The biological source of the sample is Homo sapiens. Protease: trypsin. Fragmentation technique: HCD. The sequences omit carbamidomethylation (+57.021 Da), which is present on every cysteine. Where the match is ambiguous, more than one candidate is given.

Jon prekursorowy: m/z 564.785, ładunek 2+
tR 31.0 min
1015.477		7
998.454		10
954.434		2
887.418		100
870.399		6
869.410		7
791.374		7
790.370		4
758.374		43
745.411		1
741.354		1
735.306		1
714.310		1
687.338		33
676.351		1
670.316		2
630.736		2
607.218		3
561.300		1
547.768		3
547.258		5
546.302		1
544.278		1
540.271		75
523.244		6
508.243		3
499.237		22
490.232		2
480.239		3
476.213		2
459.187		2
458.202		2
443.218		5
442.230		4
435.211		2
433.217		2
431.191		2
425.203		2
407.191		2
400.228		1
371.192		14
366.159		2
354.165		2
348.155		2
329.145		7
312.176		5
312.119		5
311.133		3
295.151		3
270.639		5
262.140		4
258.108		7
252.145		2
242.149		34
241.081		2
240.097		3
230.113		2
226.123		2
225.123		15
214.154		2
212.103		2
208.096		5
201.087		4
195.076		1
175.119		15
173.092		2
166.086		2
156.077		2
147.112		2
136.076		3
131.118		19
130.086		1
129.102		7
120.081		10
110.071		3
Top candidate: IQQ[+0.9840]AFPMHR
Assignment confidence: 0.99
Other contenders: none
Mods: deamidation on Q3 | Molecular formula: C50H77N15O13S | Share of listed intensity explained: 75% | Backbone bonds with an ion: 8 of 8 | Source protein: tRNA (adenine(37)-N6)-methyltransferase (TRMO, Q9BU70) | Position in protein: 240-248 | Residues whose order the peaks leave open: none
Fragment assignments:
110.071  immonium H
120.081  immonium F
173.092  int Q[+0.9840]A-CO
175.119  y_1
201.087  int Q[+0.9840]A
214.154  a_2
225.123  b_2-NH3
230.113  int QQ[+0.9840]-CO
242.149  b_2
258.108  int QQ[+0.9840]
270.639  y_4++
295.151  y_2-NH3
312.176  y_2
329.145  int QQ[+0.9840]A
348.155  int Q[+0.9840]AF
354.165  b_3-NH3
366.159  int PMH
371.192  b_3
425.203  b_4-NH3
442.230  b_4
443.218  y_3
476.213  int QQ[+0.9840]AF
508.243  y_8++
523.244  y_4-NH3
540.271  y_4
670.316  y_5-NH3
687.338  y_5
741.354  y_6-NH3
758.374  y_6
870.399  y_7-NH3
887.418  y_7
998.454  y_8-NH3
1015.477  y_8